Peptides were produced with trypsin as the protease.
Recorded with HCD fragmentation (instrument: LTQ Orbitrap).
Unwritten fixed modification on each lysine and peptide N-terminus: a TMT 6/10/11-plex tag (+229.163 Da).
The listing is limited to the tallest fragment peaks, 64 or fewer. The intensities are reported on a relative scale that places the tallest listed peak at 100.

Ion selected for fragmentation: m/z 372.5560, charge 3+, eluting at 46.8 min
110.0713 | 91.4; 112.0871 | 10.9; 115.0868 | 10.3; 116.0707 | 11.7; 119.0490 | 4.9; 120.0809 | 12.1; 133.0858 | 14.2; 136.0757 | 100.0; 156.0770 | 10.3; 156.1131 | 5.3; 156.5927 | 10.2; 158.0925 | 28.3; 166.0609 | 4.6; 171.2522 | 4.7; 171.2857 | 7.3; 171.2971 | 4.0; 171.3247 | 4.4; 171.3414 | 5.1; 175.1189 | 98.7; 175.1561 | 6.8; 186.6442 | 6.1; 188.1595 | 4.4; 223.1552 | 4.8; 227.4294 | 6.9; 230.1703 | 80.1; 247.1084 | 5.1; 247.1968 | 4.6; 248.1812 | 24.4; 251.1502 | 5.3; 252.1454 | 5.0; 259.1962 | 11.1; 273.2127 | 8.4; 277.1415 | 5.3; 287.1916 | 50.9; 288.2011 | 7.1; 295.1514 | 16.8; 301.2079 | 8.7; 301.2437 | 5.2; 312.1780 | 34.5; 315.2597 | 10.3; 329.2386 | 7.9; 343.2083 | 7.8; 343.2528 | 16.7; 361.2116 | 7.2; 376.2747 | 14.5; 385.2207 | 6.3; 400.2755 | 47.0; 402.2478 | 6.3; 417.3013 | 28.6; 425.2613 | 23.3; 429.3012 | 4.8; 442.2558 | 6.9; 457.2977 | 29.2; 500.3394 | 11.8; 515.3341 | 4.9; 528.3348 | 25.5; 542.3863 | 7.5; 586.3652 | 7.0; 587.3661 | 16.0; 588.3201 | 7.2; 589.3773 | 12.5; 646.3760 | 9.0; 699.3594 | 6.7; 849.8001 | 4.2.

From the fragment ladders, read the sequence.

For precursor m/z 372.5560 and charge 3+: neutral mass 1114.646 Da.

y series, C-terminal residue first, counted from water plus a proton (19.018):
y1 175.1189: +156.1011 = R
y2 312.1780: +137.0591 = H
y3 425.2613: +113.0833 = L/I
y4 588.3201: +163.0588 = Y
MH+ minus the last y ion: 527.33 = a gap (residues unknown)

Here is the b series, read from the N-terminus and starting from a proton (1.007):
b1 287.1916: +286.1843 = G with the terminal +229.16
b2 400.2755: +113.0839 = L/I
b3 528.3348: +128.0593 = Q

Matched peptide: GLQYLHR. Calculated mass: 1114.645 Da. Telling L from I takes more than these masses.

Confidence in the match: 0.98
Ions assigned: 110.0713 (imm H), 112.0871 (imm R-NH3), 136.0757 (imm Y), 156.5927 (y2^2), 158.0925 (y1-NH3), 175.1189 (y1), 223.1552 (internal-LH-CO), 230.1703 (intact tag), 251.1502 (internal-LH), 259.1962 (a1), 287.1916 (b1), 295.1514 (y2-NH3), 312.1780 (y2), 400.2755 (b2), 425.2613 (y3), 500.3394 (a3), 528.3348 (b3), 588.3201 (y4), 699.3594 (y5-NH3)